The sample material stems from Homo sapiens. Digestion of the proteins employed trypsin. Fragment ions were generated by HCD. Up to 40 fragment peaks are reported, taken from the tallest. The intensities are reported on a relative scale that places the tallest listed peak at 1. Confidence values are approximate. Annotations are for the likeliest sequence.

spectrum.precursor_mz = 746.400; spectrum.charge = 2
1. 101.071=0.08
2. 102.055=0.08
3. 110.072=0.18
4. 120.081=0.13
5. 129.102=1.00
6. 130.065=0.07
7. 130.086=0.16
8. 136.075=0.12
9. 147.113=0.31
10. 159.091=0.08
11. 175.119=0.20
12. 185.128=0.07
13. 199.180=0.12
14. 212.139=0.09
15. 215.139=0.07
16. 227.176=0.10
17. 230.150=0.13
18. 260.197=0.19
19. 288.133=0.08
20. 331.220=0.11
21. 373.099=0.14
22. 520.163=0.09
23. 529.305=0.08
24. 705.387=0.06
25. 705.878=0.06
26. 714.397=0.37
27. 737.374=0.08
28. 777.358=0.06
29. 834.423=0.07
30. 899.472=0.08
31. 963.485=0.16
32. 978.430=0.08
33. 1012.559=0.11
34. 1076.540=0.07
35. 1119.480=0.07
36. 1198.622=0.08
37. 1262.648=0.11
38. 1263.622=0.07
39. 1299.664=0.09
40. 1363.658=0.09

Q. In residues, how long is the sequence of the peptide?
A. 12 residues.

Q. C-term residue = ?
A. It is lysine (K).

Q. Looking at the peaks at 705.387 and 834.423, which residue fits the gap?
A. Taking the difference yields 129.036, in agreement with glutamate (E), residue mass 129.043.

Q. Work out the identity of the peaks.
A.
- y1 +K, 147.113
- y2 +L, 260.197
- y6, 705.387
- y7 +E, 834.423
- y8 +E, 963.485
- y10 +WL, 1262.648
- b2 +KT, 230.150
- b4 +WL, 529.305
- y1-H2O, 129.102
- y1-NH3, 130.086
- y9-CH4SO, 1012.559
- b2-H2O, 212.139
- precursor-CH4SO²⁺, 714.397
- imm Q, 101.071
- imm E, 102.055
- imm W, 159.091

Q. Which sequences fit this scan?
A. KTWLEEQGM(ox)ILK
Confidence: very high, 99%

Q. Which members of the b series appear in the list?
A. b2 and b4.

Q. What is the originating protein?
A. DNA ligase 1 (LIG1, P18858), residues 493 to 504.

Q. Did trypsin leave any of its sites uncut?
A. The chain stayed uncut after K1, which makes 1.

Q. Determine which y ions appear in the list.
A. y1, y2, y6, y7, y8 and y10.